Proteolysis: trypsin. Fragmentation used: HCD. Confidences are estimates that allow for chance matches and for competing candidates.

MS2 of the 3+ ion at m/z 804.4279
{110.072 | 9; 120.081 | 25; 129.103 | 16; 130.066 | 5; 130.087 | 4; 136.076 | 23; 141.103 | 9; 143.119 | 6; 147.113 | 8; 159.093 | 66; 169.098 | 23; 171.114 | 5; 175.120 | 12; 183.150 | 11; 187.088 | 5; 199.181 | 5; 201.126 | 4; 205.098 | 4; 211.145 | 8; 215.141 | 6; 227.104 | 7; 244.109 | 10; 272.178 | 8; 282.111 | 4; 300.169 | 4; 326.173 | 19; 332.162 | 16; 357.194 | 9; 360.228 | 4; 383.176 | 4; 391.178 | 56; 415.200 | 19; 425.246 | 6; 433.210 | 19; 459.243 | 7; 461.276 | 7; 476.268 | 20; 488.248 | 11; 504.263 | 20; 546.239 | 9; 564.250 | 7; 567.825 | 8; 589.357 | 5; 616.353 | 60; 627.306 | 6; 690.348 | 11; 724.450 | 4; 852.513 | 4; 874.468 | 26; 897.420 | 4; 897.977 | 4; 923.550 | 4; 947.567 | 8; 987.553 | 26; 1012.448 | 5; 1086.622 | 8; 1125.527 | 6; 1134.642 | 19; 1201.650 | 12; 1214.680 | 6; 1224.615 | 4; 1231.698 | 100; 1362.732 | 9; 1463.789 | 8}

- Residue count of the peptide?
  Residues: 21.

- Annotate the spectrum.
  175.12 is y1, 724.45 is y6, 852.51 is y7, 923.55 is y8, 1134.64 is y10, 567.83 is y10++, 1231.70 is y11, 616.35 is y11++, 1362.73 is y12, 1463.79 is y13, 897.98 is y16++, 205.10 is b2, 391.18 is b3, 504.26 is b4, 1214.68 is y11-NH3, 187.09 is b2-H2O, 476.27 is a4, 141.10 is internal PA-CO, 169.10 is internal PA, 183.15 is internal IP-CO, 201.13 is internal VT, 211.15 is internal IP, 244.11 is internal GW, 332.16 is internal PAY, 357.19 is internal GWI, 433.21 is internal PAYT, 564.25 is internal PAYTM, 110.07 is immonium H, 120.08 is immonium F, 136.08 is immonium Y, 159.09 is immonium W

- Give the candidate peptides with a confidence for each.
  FGWIIPAYTMPPNAQHVTVLR
Assignment confidence: confident, 99%
Not ruled out: -

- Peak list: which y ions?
  y1, y6, y7, y8, y10, y11, y12, y13 and y16.